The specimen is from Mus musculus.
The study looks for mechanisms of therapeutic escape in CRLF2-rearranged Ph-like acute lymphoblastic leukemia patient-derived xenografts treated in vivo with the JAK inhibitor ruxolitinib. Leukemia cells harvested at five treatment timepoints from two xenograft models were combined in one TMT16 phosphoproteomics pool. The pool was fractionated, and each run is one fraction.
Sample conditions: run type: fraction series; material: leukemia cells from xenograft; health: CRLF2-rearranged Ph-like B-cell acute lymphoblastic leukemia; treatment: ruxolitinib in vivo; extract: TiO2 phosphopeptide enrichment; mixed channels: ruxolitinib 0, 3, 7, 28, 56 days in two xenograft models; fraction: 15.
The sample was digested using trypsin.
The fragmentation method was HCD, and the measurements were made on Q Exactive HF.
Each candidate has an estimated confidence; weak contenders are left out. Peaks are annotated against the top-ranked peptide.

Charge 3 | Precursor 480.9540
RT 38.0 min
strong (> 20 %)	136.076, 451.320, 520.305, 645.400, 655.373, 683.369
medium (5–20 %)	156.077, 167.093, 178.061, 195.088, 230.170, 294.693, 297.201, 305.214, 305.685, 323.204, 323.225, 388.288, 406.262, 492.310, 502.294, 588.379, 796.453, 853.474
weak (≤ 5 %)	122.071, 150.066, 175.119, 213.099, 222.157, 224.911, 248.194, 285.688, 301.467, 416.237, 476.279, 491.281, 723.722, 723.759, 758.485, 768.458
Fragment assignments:
| m/z | ion |
|---|---|
| 451.320 | y1 +K[+304.2071] |
| 588.379 | y2 +H |
| 294.693 | y2(2+) |
| 645.400 | y3 +G |
| 323.204 | y3(2+) |
| 758.485 | y4 +I |
| 406.262 | b1 +[+304.2071]-T |
| 520.305 | b2 +N |
| 683.369 | b3 +Y |
| 796.453 | b4 +I |
| 853.474 | b5 +G |
| 502.294 | b2-H2O |
| 492.310 | a2 |
| 655.373 | a3 |
| 768.458 | a4 |
| 167.093 | internal-GH-CO |
| 195.088 | internal-GH |
| 136.076 | immonium Y |
| 305.214 | cleaved tag |
Call: [+304.2071]-TNYIGHK[+304.2071]
Estimated confidence: 99%
Runners-up: none
Molecular formula: C53[13C]14H107N13[15N]4O17
Precursor mass error: +1.4 ppm
Explained intensity: 82%
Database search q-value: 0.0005
Protein match: Thrombospondin-1 (Thbs1, P35441)
Residues: 256-262
Species: Mus musculus
Stretches of unproven order: none